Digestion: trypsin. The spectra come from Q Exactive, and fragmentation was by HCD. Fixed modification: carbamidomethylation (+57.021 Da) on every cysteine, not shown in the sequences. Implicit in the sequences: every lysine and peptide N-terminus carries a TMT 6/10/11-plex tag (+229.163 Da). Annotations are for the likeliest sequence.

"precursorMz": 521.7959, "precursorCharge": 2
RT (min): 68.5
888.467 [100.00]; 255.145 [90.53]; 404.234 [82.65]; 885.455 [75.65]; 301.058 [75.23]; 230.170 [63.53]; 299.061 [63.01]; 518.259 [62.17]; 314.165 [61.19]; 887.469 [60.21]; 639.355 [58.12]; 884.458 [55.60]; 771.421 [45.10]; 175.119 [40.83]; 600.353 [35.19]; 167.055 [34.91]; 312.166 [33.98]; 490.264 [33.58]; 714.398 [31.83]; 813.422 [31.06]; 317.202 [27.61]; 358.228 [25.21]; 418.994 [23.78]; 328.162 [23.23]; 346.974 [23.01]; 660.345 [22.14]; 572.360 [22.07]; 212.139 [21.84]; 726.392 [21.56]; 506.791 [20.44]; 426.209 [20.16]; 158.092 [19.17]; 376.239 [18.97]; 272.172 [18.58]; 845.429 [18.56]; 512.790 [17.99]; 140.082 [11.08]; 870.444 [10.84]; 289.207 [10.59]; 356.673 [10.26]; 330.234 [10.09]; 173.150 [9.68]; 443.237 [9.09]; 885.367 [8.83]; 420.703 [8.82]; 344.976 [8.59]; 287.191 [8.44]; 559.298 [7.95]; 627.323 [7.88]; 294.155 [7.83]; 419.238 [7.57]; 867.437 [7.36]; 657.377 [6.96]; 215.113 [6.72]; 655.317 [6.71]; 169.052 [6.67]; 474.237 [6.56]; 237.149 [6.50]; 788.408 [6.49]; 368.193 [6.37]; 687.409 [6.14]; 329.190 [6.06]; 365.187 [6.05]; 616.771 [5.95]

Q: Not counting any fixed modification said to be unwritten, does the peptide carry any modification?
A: None.

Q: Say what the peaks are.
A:
y1-NH3 158.09
y1 175.12
cleaved tag 230.17
y2-NH3 255.15
y2 272.17
a1 289.21
y3-NH3 312.17
b1 317.20
y3 329.19
int(PVGGG) 368.19
a2 376.24
b2 404.23
y5-NH3 426.21
y5 443.24
precursor-H2O 2+ 512.79
a4 572.36
b4 600.35
y7 639.36
b5 657.38
b6 714.40
y8 726.39
b7 771.42

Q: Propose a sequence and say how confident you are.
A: SSPVGGGPR - near certain